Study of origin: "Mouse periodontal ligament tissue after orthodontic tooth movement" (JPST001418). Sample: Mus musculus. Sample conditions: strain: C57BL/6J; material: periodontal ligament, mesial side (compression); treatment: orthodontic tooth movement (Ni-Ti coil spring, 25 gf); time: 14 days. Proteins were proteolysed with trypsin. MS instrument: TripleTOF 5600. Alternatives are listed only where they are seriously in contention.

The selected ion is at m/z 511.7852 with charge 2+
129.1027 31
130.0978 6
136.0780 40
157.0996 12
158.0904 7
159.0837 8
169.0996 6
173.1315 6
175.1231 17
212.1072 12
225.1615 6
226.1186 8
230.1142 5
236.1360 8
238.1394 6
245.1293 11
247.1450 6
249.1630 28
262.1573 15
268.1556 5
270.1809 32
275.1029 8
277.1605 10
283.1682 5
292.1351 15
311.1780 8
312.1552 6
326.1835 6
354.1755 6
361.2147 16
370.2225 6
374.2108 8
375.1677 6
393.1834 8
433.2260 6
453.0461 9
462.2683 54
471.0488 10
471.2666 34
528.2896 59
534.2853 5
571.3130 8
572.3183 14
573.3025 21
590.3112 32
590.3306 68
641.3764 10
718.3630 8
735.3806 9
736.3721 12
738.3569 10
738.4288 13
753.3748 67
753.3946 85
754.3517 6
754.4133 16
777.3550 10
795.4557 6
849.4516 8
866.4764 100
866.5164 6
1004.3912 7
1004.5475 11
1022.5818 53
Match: GVLYQTVSR
Confidence in the match: high
Mods: none; Chemical formula: C45H75N13O14; Calculated monoisotopic mass: 1021.5556 Da; Error: +0.2 ppm; Bond coverage: 5 of 8; Species: Mus musculus; Precursor neutral mass: 1021.556 Da
Assignments:
129.1027 31 a2
130.0978 6 ?
136.0780 40 Y immonium
157.0996 12 b2
158.0904 7 y1-NH3
159.0837 8 ?
169.0996 6 ?
173.1315 6 ?
175.1231 17 ?
212.1072 12 ?
225.1615 6 ?
226.1186 8 ?
230.1142 5 QT internal
236.1360 8 ?
238.1394 6 ?
245.1293 11 y2-NH3
247.1450 6 ?
249.1630 28 ?
262.1573 15 ?
268.1556 5 ?
270.1809 32 b3
275.1029 8 ?
277.1605 10 ?
283.1682 5 ?
292.1351 15 ?
311.1780 8 ?
312.1552 6 ?
326.1835 6 ?
354.1755 6 ?
361.2147 16 y3
370.2225 6 ?
374.2108 8 ?
375.1677 6 ?
393.1834 8 ?
433.2260 6 ?
453.0461 9 ?
462.2683 54 y4
471.0488 10 ?
471.2666 34 ?
528.2896 59 ?
534.2853 5 ?
571.3130 8 ?
572.3183 14 y5-H2O
573.3025 21 y5-NH3
590.3112 32 ?
590.3306 68 y5
641.3764 10 ?
718.3630 8 ?
735.3806 9 y6-H2O
736.3721 12 y6-NH3
738.3569 10 ?
738.4288 13 ?
753.3748 67 ?
753.3946 85 y6
754.3517 6 ?
754.4133 16 ?
777.3550 10 ?
795.4557 6 ?
849.4516 8 y7-NH3
866.4764 100 y7
866.5164 6 ?
1004.3912 7 ?
1004.5475 11 ?
1022.5818 53 ?